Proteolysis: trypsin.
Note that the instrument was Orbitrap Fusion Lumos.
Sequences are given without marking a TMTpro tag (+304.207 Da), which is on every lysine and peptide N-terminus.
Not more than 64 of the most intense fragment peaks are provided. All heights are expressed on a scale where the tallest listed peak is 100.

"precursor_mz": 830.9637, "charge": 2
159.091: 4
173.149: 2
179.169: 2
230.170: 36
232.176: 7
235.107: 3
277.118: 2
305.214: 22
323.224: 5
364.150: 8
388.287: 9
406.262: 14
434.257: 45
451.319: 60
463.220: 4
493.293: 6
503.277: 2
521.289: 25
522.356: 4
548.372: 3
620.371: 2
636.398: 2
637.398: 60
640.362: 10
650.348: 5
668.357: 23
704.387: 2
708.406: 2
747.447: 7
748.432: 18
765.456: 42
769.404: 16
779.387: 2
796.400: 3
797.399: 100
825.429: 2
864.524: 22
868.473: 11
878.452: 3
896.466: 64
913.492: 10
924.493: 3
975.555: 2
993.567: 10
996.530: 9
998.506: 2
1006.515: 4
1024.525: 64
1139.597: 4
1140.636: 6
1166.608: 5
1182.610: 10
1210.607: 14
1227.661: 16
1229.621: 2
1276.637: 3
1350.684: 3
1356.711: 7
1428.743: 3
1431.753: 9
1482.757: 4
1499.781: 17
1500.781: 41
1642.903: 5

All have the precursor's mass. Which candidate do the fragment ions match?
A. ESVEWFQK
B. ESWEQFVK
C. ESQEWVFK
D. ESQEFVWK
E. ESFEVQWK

E
Matches (b and y ions) = 6 for A, 6 for B, 6 for C, 8 for D and 14 for E.

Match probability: 0.99
Fragment ions:
| m/z | ion |
|---|---|
| 159.09 | imm W |
| 235.11 | internal SF |
| 277.12 | internal FE |
| 305.21 | tag ion |
| 364.15 | internal SFE |
| 406.26 | a1 |
| 434.26 | b1 |
| 451.32 | y1 |
| 463.22 | internal SFEV |
| 493.29 | a2 |
| 503.28 | b2-H2O |
| 521.29 | b2 |
| 620.37 | y2-NH3 |
| 637.40 | y2 |
| 640.36 | a3 |
| 650.35 | b3-H2O |
| 668.36 | b3 |
| 747.45 | y3-H2O |
| 748.43 | y3-NH3 |
| 765.46 | y3 |
| 769.40 | a4 |
| 779.39 | b4-H2O |
| 797.40 | b4 |
| 864.52 | y4 |
| 868.47 | a5 |
| 878.45 | b5-H2O |
| 896.47 | b5 |
| 975.56 | y5-H2O |
| 993.57 | y5 |
| 996.53 | a6 |
| 1006.52 | b6-H2O |
| 1024.53 | b6 |
| 1140.64 | y6 |
| 1182.61 | a7 |
| 1210.61 | b7 |
| 1227.66 | y7 |